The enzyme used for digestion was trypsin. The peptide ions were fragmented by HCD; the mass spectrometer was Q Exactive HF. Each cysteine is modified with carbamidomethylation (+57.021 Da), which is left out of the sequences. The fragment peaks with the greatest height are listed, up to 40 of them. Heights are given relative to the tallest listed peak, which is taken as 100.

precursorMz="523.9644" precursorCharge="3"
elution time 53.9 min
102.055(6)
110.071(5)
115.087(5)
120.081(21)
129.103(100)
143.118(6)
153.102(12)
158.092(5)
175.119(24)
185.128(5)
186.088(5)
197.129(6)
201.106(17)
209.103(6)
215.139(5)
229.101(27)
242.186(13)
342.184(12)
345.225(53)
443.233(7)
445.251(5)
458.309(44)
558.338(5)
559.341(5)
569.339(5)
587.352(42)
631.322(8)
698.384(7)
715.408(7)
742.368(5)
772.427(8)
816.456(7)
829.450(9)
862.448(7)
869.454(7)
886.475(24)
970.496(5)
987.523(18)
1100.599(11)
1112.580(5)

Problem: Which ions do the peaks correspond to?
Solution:
mz,ion
102.06,Imm-E
158.09,y1-17
175.12,y1
186.09,int GQ
197.13,int LT-18
201.11,int PM-28
215.14,int LT
229.10,int PM
242.19,b2
342.18,int PML
345.23,y3
443.23,int PMLT
458.31,y4
569.34,y5-18
587.35,y5
698.38,b14^2+
715.41,y6
772.43,y7
829.45,y8
869.45,y9-17
886.48,y9
970.50,y10-17
987.52,y10
1100.60,y11
1112.58,b11

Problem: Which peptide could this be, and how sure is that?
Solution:
1) LKPMLTGGGQEIGIR | 98%

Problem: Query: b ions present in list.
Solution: b2, b11 and b14.